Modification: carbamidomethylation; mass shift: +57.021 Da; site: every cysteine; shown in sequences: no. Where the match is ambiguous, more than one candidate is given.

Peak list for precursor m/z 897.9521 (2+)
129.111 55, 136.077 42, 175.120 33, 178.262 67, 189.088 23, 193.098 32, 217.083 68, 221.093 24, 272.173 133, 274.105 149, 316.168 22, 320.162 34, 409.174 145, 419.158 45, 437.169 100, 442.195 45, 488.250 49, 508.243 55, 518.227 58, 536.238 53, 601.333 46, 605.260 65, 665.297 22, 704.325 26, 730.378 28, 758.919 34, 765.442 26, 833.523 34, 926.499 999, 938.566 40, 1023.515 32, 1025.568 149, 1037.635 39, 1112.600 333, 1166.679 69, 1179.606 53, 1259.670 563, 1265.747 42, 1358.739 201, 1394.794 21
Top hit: SEGYVFSVPVEISEPR (prob. 0.99)
Chemical formula: C81H123N19O27; Bonds covered: 12 of 15; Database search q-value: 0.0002; Observed mass: 1793.890 Da
What each peak is:
129.111 55 = unknown, 136.077 42 = imm(Y), 175.120 33 = y1+, 178.262 67 = unknown, 189.088 23 = a2+, 193.098 32 = internal GY-CO, 217.083 68 = b2+, 221.093 24 = internal GY, 272.173 133 = y2+, 274.105 149 = b3+, 316.168 22 = unknown, 320.162 34 = internal GYV, 409.174 145 = a4+, 419.158 45 = b4-H2O+, 437.169 100 = b4+, 442.195 45 = unknown, 488.250 49 = y4+, 508.243 55 = a5+, 518.227 58 = b5-H2O+, 536.238 53 = b5+, 601.333 46 = y5+, 605.260 65 = unknown, 665.297 22 = b6-H2O+, 704.325 26 = unknown, 730.378 28 = y6+, 758.919 34 = unknown, 765.442 26 = unknown, 833.523 34 = unknown, 926.499 999 = y8+, 938.566 40 = unknown, 1023.515 32 = unknown, 1025.568 149 = y9+, 1037.635 39 = unknown, 1112.600 333 = y10+, 1166.679 69 = unknown, 1179.606 53 = unknown, 1259.670 563 = y11+, 1265.747 42 = unknown, 1358.739 201 = y12+, 1394.794 21 = unknown

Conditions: Source species: Rhizobium etli CFN 42. The sample: strain: CFN42; material: bacteroids from root nodules; setting: symbiosis with Phaseolus vulgaris; time: 18 days post-inoculation. The proteins were cleaved with trypsin. Spectra were recorded on LTQ using HCD fragmentation.